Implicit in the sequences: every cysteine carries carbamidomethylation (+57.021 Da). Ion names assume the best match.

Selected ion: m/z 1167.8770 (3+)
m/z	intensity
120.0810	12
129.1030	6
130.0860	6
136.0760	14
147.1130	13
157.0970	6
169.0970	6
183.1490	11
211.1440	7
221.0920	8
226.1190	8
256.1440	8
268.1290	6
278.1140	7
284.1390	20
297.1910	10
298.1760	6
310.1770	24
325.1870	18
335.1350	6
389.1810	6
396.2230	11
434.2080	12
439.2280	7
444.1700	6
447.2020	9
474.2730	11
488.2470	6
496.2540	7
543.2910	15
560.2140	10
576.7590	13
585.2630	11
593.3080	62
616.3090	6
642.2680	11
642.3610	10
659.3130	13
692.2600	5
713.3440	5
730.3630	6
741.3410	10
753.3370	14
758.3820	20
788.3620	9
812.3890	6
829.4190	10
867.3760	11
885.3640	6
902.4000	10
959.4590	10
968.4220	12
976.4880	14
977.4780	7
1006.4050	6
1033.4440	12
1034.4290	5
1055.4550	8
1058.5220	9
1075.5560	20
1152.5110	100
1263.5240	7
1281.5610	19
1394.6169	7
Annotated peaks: y1 +K = 147.1130, y2 +Y = 310.1770, y3 +W = 496.2540, y4 +P = 593.3080, y5 +C = 753.3370, y6 +N = 867.3760, y7 +T = 968.4220, y8 +S = 1055.4550, y9 +P = 1152.5110, y9^2 = 576.7590, y10 +E = 1281.5610, b2 +VG = 157.0970, b7 = 659.3130, b8 +V = 758.3820, b9 +A = 829.4190, b10 +F = 976.4880, b11 +V = 1075.5560, y1-NH3 = 130.0860, b6-NH3 = 585.2630, b9-NH3 = 812.3890, b10-NH3 = 959.4590, b11-NH3 = 1058.5220, a2 = 129.1030, internal PA = 169.0970, internal PI-CO = 183.1490, internal PI = 211.1440, internal GY = 221.0920, internal PAG = 226.1190, internal PW-CO = 256.1440, internal YN = 278.1140, internal PW = 284.1390, internal PIS = 298.1760, internal PAGV = 325.1870, internal GYN = 335.1350, internal PAGVA = 396.2230, internal CPW = 444.1700, internal PWY = 447.2020, internal PAGVAF = 543.2910, internal PSTNC = 560.2140, internal PISGFN = 616.3090, immonium F = 120.0810, immonium Y = 136.0760
Putative peptide: VGYNPAGVAFVPISGFNGDNMLEPSTNCPWYK (confident)
Mods: only the fixed ones | Elemental formula: C159H229N39O47S2 | Calculated mass: 3500.6169 Da | Precursor mass error: -2.2 ppm | Share of listed intensity explained: 78% | Bonds covered: 16 of 31 | Protein match: Elongation factor 1-alpha (tef-1, Q01372) | Neutral mass: 3500.609 Da

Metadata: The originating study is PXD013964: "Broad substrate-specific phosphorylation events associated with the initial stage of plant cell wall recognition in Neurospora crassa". Species: Neurospora crassa. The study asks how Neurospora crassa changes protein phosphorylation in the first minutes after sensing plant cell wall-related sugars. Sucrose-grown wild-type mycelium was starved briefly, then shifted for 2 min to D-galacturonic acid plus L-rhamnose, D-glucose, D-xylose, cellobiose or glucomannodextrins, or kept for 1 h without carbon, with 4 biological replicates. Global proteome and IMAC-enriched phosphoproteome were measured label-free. Conditions of this sample: strain: FGSC 2489; genotype: wild type; medium: Vogel's salts, pre-grown on 2% sucrose; treatment: glucomannodextrins; dose: 2 mM; time: 2 minute. Protease for the digest: trypsin. Spectrometer: Q Exactive.